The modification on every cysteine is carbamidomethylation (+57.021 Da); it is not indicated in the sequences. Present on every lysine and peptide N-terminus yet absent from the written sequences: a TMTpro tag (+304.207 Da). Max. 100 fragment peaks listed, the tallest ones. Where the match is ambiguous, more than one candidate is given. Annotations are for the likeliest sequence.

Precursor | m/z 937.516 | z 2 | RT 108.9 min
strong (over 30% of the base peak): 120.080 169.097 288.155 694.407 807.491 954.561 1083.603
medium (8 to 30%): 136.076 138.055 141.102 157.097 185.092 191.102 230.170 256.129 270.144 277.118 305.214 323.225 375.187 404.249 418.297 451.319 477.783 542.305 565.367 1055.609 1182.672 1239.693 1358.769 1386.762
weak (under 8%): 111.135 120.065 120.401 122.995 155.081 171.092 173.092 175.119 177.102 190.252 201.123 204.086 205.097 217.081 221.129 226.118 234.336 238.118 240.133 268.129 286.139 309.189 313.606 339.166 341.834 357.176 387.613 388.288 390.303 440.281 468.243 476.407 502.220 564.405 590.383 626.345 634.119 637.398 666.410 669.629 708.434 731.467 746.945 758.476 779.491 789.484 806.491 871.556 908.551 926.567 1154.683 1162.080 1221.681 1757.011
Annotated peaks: y1 at 120.065, y2 at 191.102, y3 at 288.155, y4 at 375.187, b1 at 418.297, b2 at 565.367, b3 at 694.407, b4 at 807.491, b5 at 954.561, b6 at 1083.603, b7 at 1182.672, b8 at 1239.693, b9 at 1386.762, y2-H2O at 173.092, y3-H2O at 270.144, y4-H2O at 357.176, b4-H2O at 789.484, b8-H2O at 1221.681, a1 at 390.303, a3 at 666.410, a5 at 926.567, a6 at 1055.609, a7 at 1154.683, a9 at 1358.769, internal PA-CO at 141.102, internal VG at 157.097, internal PA at 169.097, internal GF-CO at 177.102, internal SP at 185.092, internal LS at 201.123, internal GF at 205.097, internal SPA-H2O at 238.118, internal SPA at 256.129, internal EVG-H2O at 268.129, internal FE at 277.118, internal EVG at 286.139, immonium F at 120.080, tag ion at 305.214
Sequence: IFELFEVGFLSPAT (very high)
Modified residues: only the fixed ones; Calculated monoisotopic mass: 1873.0198 Da; Intensity explained: 74%; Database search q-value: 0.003; Peptide ends: one end was not made by the enzyme; Stretches of unproven order: none

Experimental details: The analysed material came from Homo sapiens. Digestion protease: trypsin. Acquisition details: instrument Orbitrap Exploris 480, fragmentation HCD.